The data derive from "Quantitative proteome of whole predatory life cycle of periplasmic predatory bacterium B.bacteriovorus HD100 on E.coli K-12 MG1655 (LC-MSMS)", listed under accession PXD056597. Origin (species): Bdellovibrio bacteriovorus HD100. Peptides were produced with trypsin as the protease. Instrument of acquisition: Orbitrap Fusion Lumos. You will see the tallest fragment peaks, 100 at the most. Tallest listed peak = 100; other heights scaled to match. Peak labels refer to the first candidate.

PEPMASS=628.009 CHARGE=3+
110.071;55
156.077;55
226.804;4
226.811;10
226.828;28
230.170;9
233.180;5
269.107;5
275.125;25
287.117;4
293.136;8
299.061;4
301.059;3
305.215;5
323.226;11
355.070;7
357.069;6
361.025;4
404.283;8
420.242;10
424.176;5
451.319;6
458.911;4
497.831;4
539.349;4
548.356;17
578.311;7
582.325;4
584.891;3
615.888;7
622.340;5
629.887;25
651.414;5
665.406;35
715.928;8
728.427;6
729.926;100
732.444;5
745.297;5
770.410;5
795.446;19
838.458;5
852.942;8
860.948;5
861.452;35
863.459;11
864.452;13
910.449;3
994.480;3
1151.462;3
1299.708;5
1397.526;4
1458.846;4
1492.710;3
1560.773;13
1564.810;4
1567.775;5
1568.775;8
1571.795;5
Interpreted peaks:
156.077: y1 +H
293.136: y2 +H
424.176: y3 +M
404.283: b1 +[+304.2071]-V
497.831: b4^2 +K[+304.2071]GT
548.356: b5^2 +T
629.887: b6^2 +Y
665.406: b7^2 +A
1458.846: b8 +E
729.926: b8^2
795.446: b9^2 +M
275.125: y2-18
539.349: b5-18^2
622.340: precursor-17^3
269.107: MH internal
110.071: immonium H
305.215: tag ion
Best candidate: [+304.2071]-VK[+304.2071]GTTYAEMHH
Match confidence: confident, 99%
Monoisotopic mass: 1881.0064 Da
From protein: NADH-quinone oxidoreductase subunit F (nuoF, Q6MIR7)
Residues: 420-430
Species: Bdellovibrio bacteriovorus
Order not shown by the fragments: K2-T4